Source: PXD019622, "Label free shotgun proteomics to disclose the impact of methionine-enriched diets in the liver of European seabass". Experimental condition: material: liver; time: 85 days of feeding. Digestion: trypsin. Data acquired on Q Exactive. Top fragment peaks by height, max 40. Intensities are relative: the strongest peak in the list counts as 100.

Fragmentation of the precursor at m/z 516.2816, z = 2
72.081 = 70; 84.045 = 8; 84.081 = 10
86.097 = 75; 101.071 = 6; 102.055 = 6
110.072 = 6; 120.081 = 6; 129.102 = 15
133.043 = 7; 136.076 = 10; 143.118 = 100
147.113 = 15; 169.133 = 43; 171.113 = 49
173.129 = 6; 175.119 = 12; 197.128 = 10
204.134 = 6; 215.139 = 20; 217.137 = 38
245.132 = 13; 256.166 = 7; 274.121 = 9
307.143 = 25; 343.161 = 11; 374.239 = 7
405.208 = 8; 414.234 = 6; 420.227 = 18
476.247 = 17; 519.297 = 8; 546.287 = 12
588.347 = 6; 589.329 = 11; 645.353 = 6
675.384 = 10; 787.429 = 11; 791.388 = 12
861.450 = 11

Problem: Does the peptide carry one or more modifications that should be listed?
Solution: Yes. On the peptide: carbamidomethylation on C9.

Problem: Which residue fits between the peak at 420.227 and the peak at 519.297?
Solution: The gap is 99.070, which matches valine (V), residue mass 99.068.

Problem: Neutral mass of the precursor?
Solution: 1030.549 Da, which is the difference m/z − 1.00728 multiplied by 2.

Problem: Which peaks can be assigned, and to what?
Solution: 147.113 -> y1, 307.143 -> y2, 420.227 -> y3, 519.297 -> y4, 675.384 -> y6, 861.450 -> y8, 171.113 -> b2, 129.102 -> y1-H2O, 143.118 -> a2, 256.166 -> int(GVV), 274.121 -> int(LC(cam)), 343.161 -> int(VADG), 72.081 -> imm V, 84.081 -> imm K-NH3, 86.097 -> imm L/I, 133.043 -> imm C(cam)

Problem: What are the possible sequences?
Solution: AVADGVVLC(cam)K (0.99)
Another precursor seems to contribute: ELSDLATER, 2+, precursor 517.26. Ions: 175.119 -> y1, 405.208 -> y3, 476.247 -> y4, 589.329 -> y5, 791.388 -> y7